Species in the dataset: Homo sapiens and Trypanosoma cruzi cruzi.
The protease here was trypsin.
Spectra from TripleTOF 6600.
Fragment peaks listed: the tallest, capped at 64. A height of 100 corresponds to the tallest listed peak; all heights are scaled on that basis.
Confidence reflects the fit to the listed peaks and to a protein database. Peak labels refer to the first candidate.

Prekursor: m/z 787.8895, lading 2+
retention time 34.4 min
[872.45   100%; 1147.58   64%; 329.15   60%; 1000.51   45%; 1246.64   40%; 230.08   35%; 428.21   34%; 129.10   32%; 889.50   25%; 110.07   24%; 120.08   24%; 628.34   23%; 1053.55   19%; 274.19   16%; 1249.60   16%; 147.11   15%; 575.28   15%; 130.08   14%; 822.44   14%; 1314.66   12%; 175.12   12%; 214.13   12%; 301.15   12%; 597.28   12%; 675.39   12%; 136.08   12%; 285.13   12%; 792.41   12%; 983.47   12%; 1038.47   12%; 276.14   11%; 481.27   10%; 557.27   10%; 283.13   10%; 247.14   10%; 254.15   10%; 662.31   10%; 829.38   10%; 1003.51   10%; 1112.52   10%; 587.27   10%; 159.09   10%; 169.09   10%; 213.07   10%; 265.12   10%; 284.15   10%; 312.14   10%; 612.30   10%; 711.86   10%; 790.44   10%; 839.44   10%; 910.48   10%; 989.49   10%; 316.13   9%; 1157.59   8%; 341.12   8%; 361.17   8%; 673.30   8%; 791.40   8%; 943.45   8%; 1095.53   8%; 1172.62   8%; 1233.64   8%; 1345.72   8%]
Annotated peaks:
ion	m/z
immonium F	120.08
y1	175.12
b2	230.08
y2	274.19
a3	301.15
b3	329.15
b4	428.21
b5-H2O	557.27
b5	575.28
y6	662.31
y8	872.45
b9	1000.51
y10	1147.58
y11	1246.64
y12	1345.72
Likeliest peptide: NDVVFQPISGEDVR
Certainty: 99%
Elemental formula: C68H107N19O24; Theoretical neutral mass: 1573.7736 Da; Share of listed intensity explained: 46%; Precursor neutral mass: 1573.764 Da